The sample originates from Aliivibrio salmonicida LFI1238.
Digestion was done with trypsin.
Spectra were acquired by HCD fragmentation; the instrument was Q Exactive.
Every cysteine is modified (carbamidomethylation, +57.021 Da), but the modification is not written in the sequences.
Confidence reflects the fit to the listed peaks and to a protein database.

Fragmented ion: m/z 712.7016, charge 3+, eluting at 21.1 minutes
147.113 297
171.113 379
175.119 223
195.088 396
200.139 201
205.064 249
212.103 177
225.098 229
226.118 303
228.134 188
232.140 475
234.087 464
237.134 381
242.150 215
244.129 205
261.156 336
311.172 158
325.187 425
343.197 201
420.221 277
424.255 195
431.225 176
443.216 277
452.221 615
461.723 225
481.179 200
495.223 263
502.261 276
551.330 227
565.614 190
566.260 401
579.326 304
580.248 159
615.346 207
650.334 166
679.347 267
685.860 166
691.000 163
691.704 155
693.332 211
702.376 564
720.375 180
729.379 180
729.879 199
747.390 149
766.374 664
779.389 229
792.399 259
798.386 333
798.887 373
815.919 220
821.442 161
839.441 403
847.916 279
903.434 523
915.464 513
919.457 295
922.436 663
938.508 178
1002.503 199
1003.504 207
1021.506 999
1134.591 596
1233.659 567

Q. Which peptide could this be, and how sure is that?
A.
1. LGATVHGNGDVIVHSIASM[Oxidation]NK	99%

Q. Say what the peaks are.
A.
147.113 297 y1
171.113 379 b2
175.119 223 n/a
195.088 396 internal HG
200.139 201 n/a
205.064 249 n/a
212.103 177 n/a
225.098 229 internal HS
226.118 303 n/a
228.134 188 n/a
232.140 475 n/a
234.087 464 n/a
237.134 381 internal VH
242.150 215 b3
244.129 205 y2-17
261.156 336 y2
311.172 158 n/a
325.187 425 b4-18
343.197 201 b4
420.221 277 y8-64^2
424.255 195 b5-18
431.225 176 y4-64
443.216 277 y8-18^2
452.221 615 y8^2
461.723 225 b10^2
481.179 200 n/a
495.223 263 y4
502.261 276 y5-64
551.330 227 a6
565.614 190 n/a
566.260 401 y5
579.326 304 b6
580.248 159 n/a
615.346 207 y6-64
650.334 166 n/a
679.347 267 y6
685.860 166 b14^2
691.000 163 n/a
691.704 155 n/a
693.332 211 n/a
702.376 564 y7-64
720.375 180 b15-18^2
729.379 180 b15^2
729.879 199 b15^2 M+1
747.390 149 y15-64^2
766.374 664 y7
779.389 229 y15^2
792.399 259 n/a
798.386 333 n/a
798.887 373 n/a
815.919 220 y16-64^2
821.442 161 b17^2
839.441 403 y8-64
847.916 279 y16^2
903.434 523 y8
915.464 513 n/a
919.457 295 n/a
922.436 663 b10
938.508 178 y9-64
1002.503 199 y9
1003.504 207 b11-18
1021.506 999 b11
1134.591 596 b12
1233.659 567 b13

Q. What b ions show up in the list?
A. b2, b3, b4, b6, b10, b11, b12, b13, b14, b15 and b17.

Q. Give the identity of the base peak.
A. Ion: b11. m/z: 1021.506. Corresponds to the first 11 residues (LGATVHGNGDV), charge 1+.

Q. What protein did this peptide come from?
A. UDP-3-O-acylglucosamine N-acyltransferase (lpxD, B6EK47), residues 13 to 33.